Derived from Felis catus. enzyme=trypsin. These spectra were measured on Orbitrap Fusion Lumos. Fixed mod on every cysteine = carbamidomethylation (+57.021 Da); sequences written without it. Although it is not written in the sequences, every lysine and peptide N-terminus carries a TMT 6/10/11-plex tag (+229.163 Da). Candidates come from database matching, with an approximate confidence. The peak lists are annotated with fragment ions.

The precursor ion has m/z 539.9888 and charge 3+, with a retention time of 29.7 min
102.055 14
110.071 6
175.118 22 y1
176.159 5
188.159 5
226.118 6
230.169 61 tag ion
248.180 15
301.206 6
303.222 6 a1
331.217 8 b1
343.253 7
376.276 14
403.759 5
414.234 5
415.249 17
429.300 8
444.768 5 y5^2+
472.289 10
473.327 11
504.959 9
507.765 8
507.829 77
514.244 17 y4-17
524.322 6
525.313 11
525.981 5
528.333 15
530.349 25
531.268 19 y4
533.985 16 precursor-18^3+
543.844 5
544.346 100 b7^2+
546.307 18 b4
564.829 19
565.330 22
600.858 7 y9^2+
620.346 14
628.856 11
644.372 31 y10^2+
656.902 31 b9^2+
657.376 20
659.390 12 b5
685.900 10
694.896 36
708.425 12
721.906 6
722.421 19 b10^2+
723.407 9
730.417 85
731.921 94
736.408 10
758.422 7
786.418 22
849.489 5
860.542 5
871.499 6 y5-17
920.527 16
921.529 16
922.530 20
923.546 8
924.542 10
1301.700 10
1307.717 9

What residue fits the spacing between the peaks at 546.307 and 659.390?
The gap amounts to 113.083; the matching residue is leucine or isoleucine (L/I) at residue mass 113.084.

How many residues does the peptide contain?
11 residues long.

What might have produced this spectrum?
TSGALAKPQMR
Match confidence: 99%

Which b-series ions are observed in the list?
b1, b4, b5, b7, b9 and b10.